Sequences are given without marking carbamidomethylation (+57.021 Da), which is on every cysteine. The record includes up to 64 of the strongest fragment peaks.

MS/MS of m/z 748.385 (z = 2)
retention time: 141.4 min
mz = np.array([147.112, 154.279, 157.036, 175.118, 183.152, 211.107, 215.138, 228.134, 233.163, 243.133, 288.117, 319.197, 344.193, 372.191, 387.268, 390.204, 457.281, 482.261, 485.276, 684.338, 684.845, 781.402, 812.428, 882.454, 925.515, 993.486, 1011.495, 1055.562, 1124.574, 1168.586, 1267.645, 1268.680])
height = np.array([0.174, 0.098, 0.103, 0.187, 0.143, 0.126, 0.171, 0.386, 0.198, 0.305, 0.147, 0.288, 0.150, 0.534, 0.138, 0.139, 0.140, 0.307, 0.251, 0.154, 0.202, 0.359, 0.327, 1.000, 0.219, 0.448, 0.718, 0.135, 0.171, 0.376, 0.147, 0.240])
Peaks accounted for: 882.45 = y8+, 1011.50 = y9+, 372.19 = b3+, 993.49 = y9-H2O+, 781.40 = y7+, 482.26 = y4+, 243.13 = int(LE), 319.20 = y3+, 485.28 = b4+, 147.11 = y1+, 215.14 = int(LE-CO), 1124.57 = y10+, 344.19 = a3+, 288.12 = int(TAD), 457.28 = a4+, 390.20 = int(FLE)
Best candidate: (pyro)-QLFLETADLYATK
Estimated confidence: 0.99
Modifications: cyclisation to pyroglutamate on the N-terminus | Formula: C70H106N14O22 | Calculated mass: 1494.7606 Da | Share of listed intensity explained: 63% | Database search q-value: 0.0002 | Protein match: Golgi pH regulator A (GPR89A, B7ZAQ6) | Location: 260-272 | Taxon: Homo sapiens | Residues whose order the peaks leave open: Q1-F3, A7-L9, A11-T12

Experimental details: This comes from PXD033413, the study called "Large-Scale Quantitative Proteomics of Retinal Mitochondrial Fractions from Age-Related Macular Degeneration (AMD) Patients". Sample from Homo sapiens. Conditions of this sample: material: retinal pigment epithelium, organelle-enriched fraction; clinical group: no AMD (Minnesota Grading System stage 1). Digestion enzyme: trypsin. The instrument was Orbitrap Fusion Lumos.